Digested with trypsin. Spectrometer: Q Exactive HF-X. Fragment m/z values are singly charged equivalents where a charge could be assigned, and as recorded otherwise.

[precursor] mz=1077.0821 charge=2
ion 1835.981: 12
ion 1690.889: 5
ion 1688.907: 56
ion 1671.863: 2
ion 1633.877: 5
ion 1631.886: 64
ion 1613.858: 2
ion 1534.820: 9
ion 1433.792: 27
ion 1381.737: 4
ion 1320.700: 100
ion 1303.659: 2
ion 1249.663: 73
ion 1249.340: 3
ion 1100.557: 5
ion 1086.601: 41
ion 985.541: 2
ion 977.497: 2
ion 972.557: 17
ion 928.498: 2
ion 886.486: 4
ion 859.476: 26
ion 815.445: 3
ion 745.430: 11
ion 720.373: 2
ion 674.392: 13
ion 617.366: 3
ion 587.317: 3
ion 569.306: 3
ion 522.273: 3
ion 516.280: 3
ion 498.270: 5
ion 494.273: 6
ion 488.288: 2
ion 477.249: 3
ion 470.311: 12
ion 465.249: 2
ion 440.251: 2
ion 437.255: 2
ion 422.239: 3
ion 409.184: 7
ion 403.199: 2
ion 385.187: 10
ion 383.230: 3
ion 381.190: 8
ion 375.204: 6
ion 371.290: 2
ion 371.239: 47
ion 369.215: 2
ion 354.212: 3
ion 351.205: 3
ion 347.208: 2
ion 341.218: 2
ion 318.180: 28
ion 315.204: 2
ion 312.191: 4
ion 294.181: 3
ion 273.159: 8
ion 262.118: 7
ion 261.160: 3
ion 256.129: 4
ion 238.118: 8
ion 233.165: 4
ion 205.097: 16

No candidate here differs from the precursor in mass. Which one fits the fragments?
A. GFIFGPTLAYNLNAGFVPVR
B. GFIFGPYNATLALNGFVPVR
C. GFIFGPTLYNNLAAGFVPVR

GFIFGPTLAYNLNAGFVPVR, candidate A.

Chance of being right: 99%
Ions assigned: b2 (205.10) | internal FI-CO (233.17) | internal GPT-H2O (238.12) | internal GPT (256.13) | internal FI (261.16) | internal PTL-H2O (294.18) | internal PTL (312.19) | b3 (318.18) | y3-NH3 (354.21) | internal GPTL (369.22) | y3 (371.24) | internal AGFV (375.20) | internal PTLA (383.23) | internal FGPT (403.20) | a4 (437.26) | b4 (465.25) | y4 (470.31) | a5 (494.27) | b5 (522.27) | y5 (617.37) | y6 (674.39) | b7 (720.37) | y7 (745.43) | b8-H2O (815.45) | y8 (859.48) | b9-H2O (886.49) | y9 (972.56) | y10 (1086.60) | y11 (1249.66) | y12-NH3 (1303.66) | y12 (1320.70) | y13 (1433.79) | y14 (1534.82) | y15-H2O (1613.86) | y15 (1631.89) | y16-NH3 (1671.86) | y16 (1688.91) | y17 (1835.98)